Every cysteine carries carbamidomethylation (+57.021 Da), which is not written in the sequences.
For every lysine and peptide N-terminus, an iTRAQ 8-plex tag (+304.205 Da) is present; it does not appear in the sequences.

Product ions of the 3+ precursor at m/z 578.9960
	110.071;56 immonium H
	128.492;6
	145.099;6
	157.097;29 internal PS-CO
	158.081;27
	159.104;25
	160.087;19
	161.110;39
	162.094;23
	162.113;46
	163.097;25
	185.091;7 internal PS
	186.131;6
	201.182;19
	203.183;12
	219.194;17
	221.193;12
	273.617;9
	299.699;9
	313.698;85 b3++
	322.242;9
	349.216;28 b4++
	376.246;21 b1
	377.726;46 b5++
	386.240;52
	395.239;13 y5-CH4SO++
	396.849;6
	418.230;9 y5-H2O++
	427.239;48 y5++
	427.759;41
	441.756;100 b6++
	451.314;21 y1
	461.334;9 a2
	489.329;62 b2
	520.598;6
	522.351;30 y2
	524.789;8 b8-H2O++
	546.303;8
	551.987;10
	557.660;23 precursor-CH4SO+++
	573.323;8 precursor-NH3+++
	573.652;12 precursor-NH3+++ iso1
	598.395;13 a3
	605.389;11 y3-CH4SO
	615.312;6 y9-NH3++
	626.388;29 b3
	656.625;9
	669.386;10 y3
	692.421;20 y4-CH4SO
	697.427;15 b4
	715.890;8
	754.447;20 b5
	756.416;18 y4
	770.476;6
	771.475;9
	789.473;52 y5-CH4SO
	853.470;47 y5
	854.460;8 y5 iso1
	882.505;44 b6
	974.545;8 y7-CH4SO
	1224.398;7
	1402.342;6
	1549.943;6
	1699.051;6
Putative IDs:
* ALHAGQPSM(+15.99)AK [almost certain, 99%]
Modifications: oxidation on M9
Elemental formula: C61[13C]14H127N21[15N]2O21S
Intensity explained: 65%
Observed mass: 1733.966 Da
Residues whose order the peaks leave open: none

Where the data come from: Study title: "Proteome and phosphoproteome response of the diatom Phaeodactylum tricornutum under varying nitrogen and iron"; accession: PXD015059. Sample from Phaeodactylum tricornutum. The sample: material: cells; fraction: fraction 4. Run on LTQ Orbitrap Velos.